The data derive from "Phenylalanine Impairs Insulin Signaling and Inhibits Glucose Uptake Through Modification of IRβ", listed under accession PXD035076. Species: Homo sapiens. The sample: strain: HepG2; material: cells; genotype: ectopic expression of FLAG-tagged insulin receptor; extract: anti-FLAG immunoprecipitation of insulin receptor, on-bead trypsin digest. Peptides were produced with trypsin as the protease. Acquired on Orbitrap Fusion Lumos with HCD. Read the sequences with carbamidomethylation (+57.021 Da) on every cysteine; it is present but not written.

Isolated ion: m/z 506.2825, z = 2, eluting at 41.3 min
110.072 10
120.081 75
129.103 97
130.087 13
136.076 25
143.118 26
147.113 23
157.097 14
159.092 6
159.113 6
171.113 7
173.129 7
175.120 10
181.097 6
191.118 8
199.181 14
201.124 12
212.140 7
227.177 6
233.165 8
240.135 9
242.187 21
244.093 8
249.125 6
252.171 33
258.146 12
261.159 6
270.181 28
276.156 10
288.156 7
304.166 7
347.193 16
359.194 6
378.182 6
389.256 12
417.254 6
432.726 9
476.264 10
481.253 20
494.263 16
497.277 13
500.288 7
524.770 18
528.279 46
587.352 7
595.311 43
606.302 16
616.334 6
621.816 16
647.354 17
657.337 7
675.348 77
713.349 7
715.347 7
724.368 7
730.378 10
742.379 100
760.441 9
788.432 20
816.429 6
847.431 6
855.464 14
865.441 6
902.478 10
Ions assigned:
m/z 147.113: y1
m/z 276.156: y2
m/z 347.193: y3
m/z 494.263: y4
m/z 595.311: y5
m/z 742.379: y6
m/z 855.464: y7
m/z 157.097: b1
m/z 270.181: b2
m/z 417.254: b3
m/z 865.441: b7
m/z 130.087: y1-NH3
m/z 258.146: y2-H2O
m/z 724.368: y6-H2O
m/z 252.171: b2-H2O
m/z 500.288: b4-H2O
m/z 647.354: b5-H2O
m/z 847.431: b7-H2O
m/z 129.103: a1
m/z 242.187: a2
m/z 389.256: a3
m/z 497.277: p-H2O(2+)
m/z 233.165: int. IF-CO
m/z 249.125: int. FT
m/z 261.159: int. IF
m/z 120.081: imm(F)
Best match: (+27.99)-KIFTFAEK (confidence 0.90)
Modifications: formylation on the N-terminus; Theoretical neutral mass: 1010.5437 Da; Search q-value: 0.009; Source protein: Tyrosine--tRNA ligase, cytoplasmic (YARS1, P54577); Residues: 190-197; Neutral mass: 1010.550 Da; Order taken from the database: none